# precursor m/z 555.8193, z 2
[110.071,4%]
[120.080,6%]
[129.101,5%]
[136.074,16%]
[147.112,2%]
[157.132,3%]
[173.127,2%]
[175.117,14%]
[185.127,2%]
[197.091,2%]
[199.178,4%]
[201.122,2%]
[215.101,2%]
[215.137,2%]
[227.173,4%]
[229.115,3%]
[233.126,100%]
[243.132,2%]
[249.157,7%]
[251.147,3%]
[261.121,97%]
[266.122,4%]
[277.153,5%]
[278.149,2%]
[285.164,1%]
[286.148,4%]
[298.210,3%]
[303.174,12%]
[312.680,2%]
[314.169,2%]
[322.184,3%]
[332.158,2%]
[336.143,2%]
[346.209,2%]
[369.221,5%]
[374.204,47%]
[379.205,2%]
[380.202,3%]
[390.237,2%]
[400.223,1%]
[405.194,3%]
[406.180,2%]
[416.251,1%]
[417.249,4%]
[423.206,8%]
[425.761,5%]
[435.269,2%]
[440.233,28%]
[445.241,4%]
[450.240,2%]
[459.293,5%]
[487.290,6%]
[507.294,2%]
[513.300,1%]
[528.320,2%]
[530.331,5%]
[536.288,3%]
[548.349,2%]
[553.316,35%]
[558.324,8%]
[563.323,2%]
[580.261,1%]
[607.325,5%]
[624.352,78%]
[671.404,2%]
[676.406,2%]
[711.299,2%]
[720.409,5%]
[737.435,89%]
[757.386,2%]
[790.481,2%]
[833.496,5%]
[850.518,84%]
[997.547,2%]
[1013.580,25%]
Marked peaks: 110.071 H immonium, 136.074 Y immonium, 157.132 internal LA-CO, 175.117 y1, 185.127 internal LA, 199.178 internal LL-CO, 227.173 internal LL, 233.126 a2, 249.157 internal YL-CO, 251.147 internal IH, 261.121 b2, 266.122 internal HQ, 277.153 internal YL, 285.164 y2-H2O, 286.148 y2-NH3, 298.210 internal LLA, 303.174 y2, 312.680 y5 2+, 322.184 internal AIH, 346.209 a3, 369.221 y6 2+, 374.204 b3, 379.205 internal IHQ, 390.237 internal YLL, 417.249 y7-NH3 2+, 423.206 y3-NH3, 425.761 y7 2+, 435.269 internal LAIH, 440.233 y3, 450.240 internal AIHQ, 459.293 a4, 487.290 b4, 507.294 y8 2+, 530.331 a5, 536.288 y4-NH3, 553.316 y4, 558.324 b5, 607.325 y5-NH3, 624.352 y5, 671.404 b6, 720.409 y6-NH3, 737.435 y6, 833.496 y7-NH3, 850.518 y7, 1013.580 y8
Rank 1: PYLLAIHQR (high)
Modifications: none
Calculated mass: 1109.6346 Da
Precursor error: -9.5 ppm
Matched intensity: 92%
Backbone bonds with an ion: 8 of 8
Source protein: Zinc finger protein 785 (ZNF785, A8K8V0)
Position in protein: 268-276
Taxon: Homo sapiens

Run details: Species sampled: Homo sapiens. Fragmented using HCD.